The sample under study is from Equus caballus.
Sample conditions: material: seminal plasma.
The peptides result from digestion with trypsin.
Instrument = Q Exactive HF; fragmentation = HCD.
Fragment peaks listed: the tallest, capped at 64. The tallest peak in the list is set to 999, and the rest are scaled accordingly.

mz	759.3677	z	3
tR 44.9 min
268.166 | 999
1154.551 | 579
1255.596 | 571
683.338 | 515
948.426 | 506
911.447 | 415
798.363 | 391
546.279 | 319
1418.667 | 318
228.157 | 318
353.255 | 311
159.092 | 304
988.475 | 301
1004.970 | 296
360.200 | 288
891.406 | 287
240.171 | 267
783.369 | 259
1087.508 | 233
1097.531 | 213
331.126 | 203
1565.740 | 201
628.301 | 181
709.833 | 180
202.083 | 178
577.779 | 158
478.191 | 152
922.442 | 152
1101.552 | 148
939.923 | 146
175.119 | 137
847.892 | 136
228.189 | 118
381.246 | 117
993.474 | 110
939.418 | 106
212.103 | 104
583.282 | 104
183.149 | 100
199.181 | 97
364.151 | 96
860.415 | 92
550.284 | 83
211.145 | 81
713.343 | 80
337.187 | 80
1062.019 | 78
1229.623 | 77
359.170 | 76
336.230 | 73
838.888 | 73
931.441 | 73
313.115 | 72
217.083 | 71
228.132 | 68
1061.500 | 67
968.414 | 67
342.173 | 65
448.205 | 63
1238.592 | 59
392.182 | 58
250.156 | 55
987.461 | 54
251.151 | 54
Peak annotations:
mz,ion
175.119,y1
360.200,y3
546.279,y4
683.338,y5
342.173,y5^2
798.363,y6
911.447,y7
1097.531,y8
1154.551,y9
577.779,y9^2
1255.596,y10
628.301,y10^2
1418.667,y11
709.833,y11^2
1565.740,y12
783.369,y12^2
847.892,y13^2
891.406,y14^2
948.426,y15^2
1004.970,y16^2
268.166,b3
381.246,b4
987.461,b17^2
838.888,y13-H2O^2
939.418,y15-H2O^2
939.923,y15-NH3^2
250.156,b3-H2O
240.171,a3
353.255,a4
183.149,internal-PL-CO
202.083,internal-NS
211.145,internal-PL
217.083,internal-SE
313.115,internal-NSE-H2O
331.126,internal-NSE
364.151,internal-SEF
478.191,internal-NSEF
159.092,Imm-W
Peptide candidates:
1) GPLINSEFYTGWLDHWGQR - near certain, 99%
Precursor error: +0.1 ppm
Share of listed intensity explained: 77%
Organism: Equus caballus
Observed mass: 2275.081 Da
Further peaks fit a co-eluting peptide: WTQLGAFYPFMR (2+), giving y4 550.284, y5 713.343, y6 860.415, y8 988.475, y9 1101.552, y10 1229.623